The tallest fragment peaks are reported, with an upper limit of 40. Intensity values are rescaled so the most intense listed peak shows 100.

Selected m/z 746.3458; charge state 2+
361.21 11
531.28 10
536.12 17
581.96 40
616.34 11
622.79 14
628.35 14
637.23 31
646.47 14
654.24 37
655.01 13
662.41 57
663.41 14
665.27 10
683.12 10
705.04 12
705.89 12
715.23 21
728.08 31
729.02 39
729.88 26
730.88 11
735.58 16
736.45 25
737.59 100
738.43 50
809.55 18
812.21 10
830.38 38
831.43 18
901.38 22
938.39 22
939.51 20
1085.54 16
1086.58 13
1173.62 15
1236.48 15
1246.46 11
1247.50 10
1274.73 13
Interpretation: FATSFEM[Oxidation]PGFDVK [99%]
PTMs: oxidation on M7
Matched intensity: 43%
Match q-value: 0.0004
Source protein: Serine hydroxymethyltransferase (KP509_16G071800, A0A8T2T1R5)
Taxon: Ceratopteris richardii
Assigned peaks:
  361.21 y3
  662.41 y6
  809.55 y7
  938.39 y8
  1085.54 y9
  637.23 y11²⁺
  830.38 b7
  1246.46 b11
  628.35 y11-H2O²⁺
  665.27 b6-H2O
  737.59 p-H2O²⁺
  663.41 y6 iso1
  831.43 b7 iso1
  1086.58 y9 iso1
  1247.50 b11 iso1

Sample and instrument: In terms of species, the sample is from Ceratopteris richardii. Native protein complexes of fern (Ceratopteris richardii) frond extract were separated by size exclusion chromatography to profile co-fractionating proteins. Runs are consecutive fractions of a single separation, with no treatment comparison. The peptides come from proteins digested with trypsin. Source instrument: Orbitrap Fusion. Fragment m/z values are accurate only to about 0.5.